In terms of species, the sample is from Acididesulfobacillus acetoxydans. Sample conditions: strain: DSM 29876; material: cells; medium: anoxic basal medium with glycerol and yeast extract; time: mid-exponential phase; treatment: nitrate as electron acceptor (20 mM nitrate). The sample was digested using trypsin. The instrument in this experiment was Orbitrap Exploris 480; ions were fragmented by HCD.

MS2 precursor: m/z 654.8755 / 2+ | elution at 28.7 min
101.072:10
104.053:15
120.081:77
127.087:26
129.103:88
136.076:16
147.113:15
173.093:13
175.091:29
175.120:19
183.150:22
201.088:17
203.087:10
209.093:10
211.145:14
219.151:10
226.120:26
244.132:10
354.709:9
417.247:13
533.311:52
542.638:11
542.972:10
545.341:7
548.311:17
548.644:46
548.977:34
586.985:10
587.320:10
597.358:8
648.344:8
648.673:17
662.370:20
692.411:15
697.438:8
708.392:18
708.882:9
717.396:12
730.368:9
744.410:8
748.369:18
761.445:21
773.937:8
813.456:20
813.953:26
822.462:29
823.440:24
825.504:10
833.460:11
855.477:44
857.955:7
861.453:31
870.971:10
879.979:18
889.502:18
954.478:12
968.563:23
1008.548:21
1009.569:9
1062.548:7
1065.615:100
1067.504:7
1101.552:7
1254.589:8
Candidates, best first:
#1 DKPLYQYLIR [confident]
Mods: none
Formula: C62H97N15O16
Theoretical neutral mass: 1307.7238 Da
Mass error: +9.7 ppm
Matched intensity: 26%
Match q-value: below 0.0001
Protein: Uncharacterized ACR, COG1993 (DEACI_2098, A0A8S0WYD9)
Position in protein: 20-29
Species: Acididesulfobacillus acetoxydans
Matched peaks: y8 = 1065.615, y8^2 = 533.311, y6 = 855.477, b2-H2O = 226.120, y7 = 968.563, y1 = 175.120, Y immonium = 136.076, y5 = 692.411, b2 = 244.132, Q immonium = 101.072, y9^2 = 597.358
Looks chimeric with: FDRDLTLFMDYKAAQK [z=3] - y1 = 147.113, y4 = 417.247, y5 = 545.341, b6 = 748.369, y7 = 823.440, b7 = 861.453, y8 = 954.478, y9 = 1101.552, b10 = 1254.589